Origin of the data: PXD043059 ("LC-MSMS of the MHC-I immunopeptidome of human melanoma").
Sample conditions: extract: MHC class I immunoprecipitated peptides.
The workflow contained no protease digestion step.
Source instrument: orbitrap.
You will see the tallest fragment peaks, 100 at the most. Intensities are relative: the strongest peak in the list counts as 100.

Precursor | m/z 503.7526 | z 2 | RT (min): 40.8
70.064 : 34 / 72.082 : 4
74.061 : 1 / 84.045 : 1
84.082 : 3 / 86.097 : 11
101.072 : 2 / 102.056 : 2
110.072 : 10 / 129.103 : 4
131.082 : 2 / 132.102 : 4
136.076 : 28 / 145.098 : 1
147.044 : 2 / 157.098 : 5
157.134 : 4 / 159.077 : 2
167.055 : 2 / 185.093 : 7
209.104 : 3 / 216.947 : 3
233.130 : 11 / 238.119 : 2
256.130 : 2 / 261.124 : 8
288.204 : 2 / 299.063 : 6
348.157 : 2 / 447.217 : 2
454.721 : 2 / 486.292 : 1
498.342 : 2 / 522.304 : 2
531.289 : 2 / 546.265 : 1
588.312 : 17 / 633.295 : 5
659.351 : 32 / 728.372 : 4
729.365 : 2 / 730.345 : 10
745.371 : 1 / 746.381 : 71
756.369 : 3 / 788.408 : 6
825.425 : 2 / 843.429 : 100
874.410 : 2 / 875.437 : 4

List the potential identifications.
1. YPSAGNERL 0.99

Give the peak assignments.
mz,ion
132.102,y1
288.204,y2
531.289,y4
588.312,y5
659.351,y6
746.381,y7
843.429,y8
261.124,b2
348.157,b3
728.372,y7-H2O
825.425,y8-H2O
233.130,a2
131.082,SA-CO internal
157.098,PS-CO internal
159.077,SA internal
185.093,PS internal
238.119,PSA-H2O internal
256.130,PSA internal
70.064,immonium P
84.045,immonium E-H2O
86.097,immonium L/I
102.056,immonium E
136.076,immonium Y

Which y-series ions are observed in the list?
y1, y2, y4, y5, y6, y7 and y8.